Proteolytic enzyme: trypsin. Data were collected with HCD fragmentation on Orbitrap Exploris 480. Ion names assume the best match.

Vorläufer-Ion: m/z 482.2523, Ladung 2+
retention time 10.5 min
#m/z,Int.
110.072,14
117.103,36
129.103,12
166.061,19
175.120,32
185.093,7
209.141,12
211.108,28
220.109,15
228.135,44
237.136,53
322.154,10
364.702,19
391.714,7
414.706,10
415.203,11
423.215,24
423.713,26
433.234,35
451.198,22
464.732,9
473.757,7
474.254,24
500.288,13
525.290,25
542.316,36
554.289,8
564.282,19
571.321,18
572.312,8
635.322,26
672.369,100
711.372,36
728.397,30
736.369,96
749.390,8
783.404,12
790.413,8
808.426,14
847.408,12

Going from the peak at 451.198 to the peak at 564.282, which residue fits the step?
Peak-to-peak difference 113.084; matches leucine or isoleucine (L/I), residue mass 113.084.

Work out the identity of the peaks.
{"175.120": "y1", "322.154": "y2", "451.198": "y3", "564.282": "y4", "635.322": "y5", "736.369": "y6", "228.135": "b2", "500.288": "y4-64", "571.321": "y5-64", "672.369": "y6-64", "847.408": "y7-17", "423.713": "y7-18^2", "211.108": "b2-17"}

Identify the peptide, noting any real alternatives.
VQTAIEM(+15.99)R
Match confidence: 99%

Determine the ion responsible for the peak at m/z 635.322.
The ion y5 gives the peak at m/z 635.322; it corresponds to the last 5 residues (AIEMR), charge 1+.

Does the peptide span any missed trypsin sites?
None present.

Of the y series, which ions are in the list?
y1, y2, y3, y4, y5 and y6.

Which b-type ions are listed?
b2.